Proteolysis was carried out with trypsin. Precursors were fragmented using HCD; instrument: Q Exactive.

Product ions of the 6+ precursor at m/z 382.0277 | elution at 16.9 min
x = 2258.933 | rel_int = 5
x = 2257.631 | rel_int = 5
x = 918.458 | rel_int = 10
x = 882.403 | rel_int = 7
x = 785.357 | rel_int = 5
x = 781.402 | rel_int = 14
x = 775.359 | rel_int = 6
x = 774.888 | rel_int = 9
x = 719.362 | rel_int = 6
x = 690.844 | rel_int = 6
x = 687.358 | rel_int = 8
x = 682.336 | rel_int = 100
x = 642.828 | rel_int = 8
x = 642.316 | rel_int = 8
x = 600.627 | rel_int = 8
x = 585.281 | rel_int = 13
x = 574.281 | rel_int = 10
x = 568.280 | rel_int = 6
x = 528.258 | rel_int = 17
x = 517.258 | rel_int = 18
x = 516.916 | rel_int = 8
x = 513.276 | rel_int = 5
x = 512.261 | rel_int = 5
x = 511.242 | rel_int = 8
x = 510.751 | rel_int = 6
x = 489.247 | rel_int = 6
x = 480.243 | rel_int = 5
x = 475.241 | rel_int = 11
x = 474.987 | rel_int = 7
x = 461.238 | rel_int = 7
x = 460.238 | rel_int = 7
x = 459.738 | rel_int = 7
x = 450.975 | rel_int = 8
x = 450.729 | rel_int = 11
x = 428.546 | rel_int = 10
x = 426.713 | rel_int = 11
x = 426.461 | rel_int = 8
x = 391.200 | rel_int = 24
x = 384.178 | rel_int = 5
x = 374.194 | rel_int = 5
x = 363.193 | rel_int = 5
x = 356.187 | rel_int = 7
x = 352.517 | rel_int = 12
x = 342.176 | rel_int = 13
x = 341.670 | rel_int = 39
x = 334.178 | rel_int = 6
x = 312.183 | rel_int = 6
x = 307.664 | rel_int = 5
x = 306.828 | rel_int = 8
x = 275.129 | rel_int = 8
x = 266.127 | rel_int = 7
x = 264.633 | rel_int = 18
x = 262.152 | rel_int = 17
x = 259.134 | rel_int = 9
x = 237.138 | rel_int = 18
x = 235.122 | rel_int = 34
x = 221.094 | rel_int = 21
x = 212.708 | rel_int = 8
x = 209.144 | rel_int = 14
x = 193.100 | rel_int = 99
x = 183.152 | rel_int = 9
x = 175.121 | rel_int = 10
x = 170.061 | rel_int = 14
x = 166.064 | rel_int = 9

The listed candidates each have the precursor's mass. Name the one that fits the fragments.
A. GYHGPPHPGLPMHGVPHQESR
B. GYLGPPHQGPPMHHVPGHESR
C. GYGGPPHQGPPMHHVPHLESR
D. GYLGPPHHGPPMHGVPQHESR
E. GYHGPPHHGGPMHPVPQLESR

B, sequence GYLGPPHQGPPMHHVPGHESR.

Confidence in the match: confident, 99%
Explained peaks:
  175.121 y1
  193.100 a2
  209.144 internal HV-CO
  221.094 b2
  235.122 internal PH
  237.138 internal HV
  262.152 y2
  264.633 y4^2+
  266.127 internal HQ
  275.129 internal HH
  306.828 y8^3+
  334.178 b3
  341.670 y6^2+
  352.517 y9^3+
  391.200 b4
  428.546 y11^3+
  450.729 y8-H2O^2+
  459.738 y8^2+
  460.238 internal PPHQ
  517.258 internal PPHQG
  528.258 y4
  568.280 b16^3+
  585.281 y5
  600.627 y16^3+
  642.316 y11^2+
  682.336 y6
  690.844 y12^2+
  719.362 y13^2+
  781.402 y7
  918.458 y8